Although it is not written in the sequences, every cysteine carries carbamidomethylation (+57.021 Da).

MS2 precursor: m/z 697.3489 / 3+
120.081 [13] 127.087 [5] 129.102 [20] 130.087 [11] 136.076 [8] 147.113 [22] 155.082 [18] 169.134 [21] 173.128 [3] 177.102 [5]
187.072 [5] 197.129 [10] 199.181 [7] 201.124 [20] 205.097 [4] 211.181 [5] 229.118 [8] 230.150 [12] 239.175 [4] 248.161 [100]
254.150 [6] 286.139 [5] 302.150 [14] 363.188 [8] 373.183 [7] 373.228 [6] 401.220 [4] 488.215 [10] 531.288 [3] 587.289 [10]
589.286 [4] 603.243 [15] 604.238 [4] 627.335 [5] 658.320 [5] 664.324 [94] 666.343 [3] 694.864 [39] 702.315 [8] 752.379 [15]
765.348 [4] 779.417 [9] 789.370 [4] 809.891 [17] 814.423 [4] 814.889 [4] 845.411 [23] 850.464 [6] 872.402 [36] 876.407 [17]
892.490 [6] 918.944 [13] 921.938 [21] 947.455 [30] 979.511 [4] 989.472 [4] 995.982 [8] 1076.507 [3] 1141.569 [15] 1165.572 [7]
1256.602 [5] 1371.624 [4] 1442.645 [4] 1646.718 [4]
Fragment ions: y1 +K (147.113), y2 +T (248.161), y3 +D (363.188), y9++ (531.288), y12++ +PTE (694.864), y13++ +D (752.379), y14++ +D (809.891), y15++ +A (845.411), y16++ +F (918.944), y17++ +G (947.455), y18++ +P (995.982), y18+++ (664.324), b2 +VP (197.129), b3 +G (254.150), b4 +F (401.220), b6 +AD (587.289), b7 +D (702.315), b15++ (814.889), b17++ +VD (921.938), y1-H2O (129.102), y1-NH3 (130.087), y2-H2O (230.150), a2 (169.134), internal PG-CO (127.087), internal PG (155.082), internal GF-CO (177.102), internal AD (187.072), internal GF (205.097), internal PGF (302.150), internal PGFAD (488.215), internal PGFADD (603.243), F immonium (120.081)
Possible peptides:
1. VPGFADDPTELACRVVDTK | very strong, 99%
Modifications: only the fixed ones
Formula: C90H144N24O31S
Theoretical neutral mass: 2089.0150 Da
Precursor error: +4.7 ppm
Intensity explained: 72%
Bond coverage: 12 of 18
Protein: Prostaglandin F2 receptor negative regulator (PTGFRN, Q9P2B2)
Organism: Homo sapiens
Order not shown by the fragments: P8-E10, L11-V15

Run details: Origin (species): Homo sapiens. Recorded for this sample: material: colorectal tissue, microdissected cells (FFPE); clinical group: normal mucosa. Digest: trypsin. Peptides were fragmented with HCD.